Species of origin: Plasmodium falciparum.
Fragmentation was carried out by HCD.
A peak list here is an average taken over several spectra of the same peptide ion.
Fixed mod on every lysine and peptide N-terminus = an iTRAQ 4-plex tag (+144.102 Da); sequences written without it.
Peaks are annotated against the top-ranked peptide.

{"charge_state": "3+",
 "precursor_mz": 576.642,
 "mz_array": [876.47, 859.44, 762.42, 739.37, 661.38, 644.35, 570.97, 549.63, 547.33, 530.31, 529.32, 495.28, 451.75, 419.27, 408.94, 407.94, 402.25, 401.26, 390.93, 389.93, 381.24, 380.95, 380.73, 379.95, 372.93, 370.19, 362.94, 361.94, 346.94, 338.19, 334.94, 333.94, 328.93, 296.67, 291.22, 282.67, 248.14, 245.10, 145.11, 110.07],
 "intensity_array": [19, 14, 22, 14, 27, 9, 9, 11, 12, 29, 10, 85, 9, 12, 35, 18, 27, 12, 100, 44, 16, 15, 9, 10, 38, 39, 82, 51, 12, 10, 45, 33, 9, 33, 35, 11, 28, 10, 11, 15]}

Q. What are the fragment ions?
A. {"y1 +K": 291.22, "y2 +Q": 419.27, "y3 +Q": 547.33, "y4 +N": 661.38, "y5 +T": 762.42, "y6 +N": 876.47, "b2 +VH": 381.24, "b3 +N": 495.28, "b3 2+": 248.14, "b4 2+ +P": 296.67, "b5 +M(ox)": 739.37, "b5 2+": 370.19, "y2-H2O": 401.26, "y2-NH3": 402.25, "y3-H2O": 529.32, "y3-NH3": 530.31, "y4-NH3": 644.35, "y6-NH3": 859.44, "p-NH3 3+": 570.97, "PM(ox) internal": 245.10, "immonium H": 110.07, "cleaved tag": 145.11}

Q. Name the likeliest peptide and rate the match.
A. VHNPM(ox)INTNQQK
Probability: 99%

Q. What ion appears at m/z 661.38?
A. m/z: 661.38 | Ion: y4 | Description: the last 4 residues (NQQK), charge 1+

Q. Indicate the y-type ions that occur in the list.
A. y1, y2, y3, y4, y5 and y6.

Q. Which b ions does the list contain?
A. b2, b3, b4 and b5.